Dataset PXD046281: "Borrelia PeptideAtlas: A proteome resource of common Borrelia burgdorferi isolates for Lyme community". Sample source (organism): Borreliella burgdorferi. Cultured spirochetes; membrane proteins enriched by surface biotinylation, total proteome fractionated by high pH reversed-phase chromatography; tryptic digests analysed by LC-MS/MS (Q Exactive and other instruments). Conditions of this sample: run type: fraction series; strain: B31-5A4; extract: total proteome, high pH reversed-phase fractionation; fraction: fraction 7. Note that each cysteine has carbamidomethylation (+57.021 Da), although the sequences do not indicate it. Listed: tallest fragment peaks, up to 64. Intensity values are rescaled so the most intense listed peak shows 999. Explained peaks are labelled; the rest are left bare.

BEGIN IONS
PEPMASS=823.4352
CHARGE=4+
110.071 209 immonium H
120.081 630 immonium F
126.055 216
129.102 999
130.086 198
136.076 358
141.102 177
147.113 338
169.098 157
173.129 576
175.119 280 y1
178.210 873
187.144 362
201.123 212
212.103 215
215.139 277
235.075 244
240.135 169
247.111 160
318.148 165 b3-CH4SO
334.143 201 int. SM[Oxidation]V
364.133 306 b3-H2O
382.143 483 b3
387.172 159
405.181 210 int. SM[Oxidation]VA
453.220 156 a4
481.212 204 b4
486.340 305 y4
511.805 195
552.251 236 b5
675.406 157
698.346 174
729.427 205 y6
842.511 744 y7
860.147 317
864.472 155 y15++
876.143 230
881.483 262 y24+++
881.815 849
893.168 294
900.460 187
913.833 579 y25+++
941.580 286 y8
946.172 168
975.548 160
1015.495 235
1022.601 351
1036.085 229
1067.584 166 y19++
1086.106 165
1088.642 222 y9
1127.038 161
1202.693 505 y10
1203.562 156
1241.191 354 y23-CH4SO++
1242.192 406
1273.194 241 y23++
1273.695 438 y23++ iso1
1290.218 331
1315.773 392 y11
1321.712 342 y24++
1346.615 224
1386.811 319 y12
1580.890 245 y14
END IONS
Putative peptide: FSM[Oxidation]VAPPPNVTGVLHM[Oxidation]GHALNFVLQDVLVR [99%]
Mods: oxidation on M3 and oxidation on M16 | Calculated monoisotopic mass: 3289.7104 Da | Intensity explained: 45% | Backbone bonds with an ion: 17 of 29 | Residues the ladder does not order: F1-M3, P8-T11, G12-H15, G17-H18, Q25-D26, V27-V29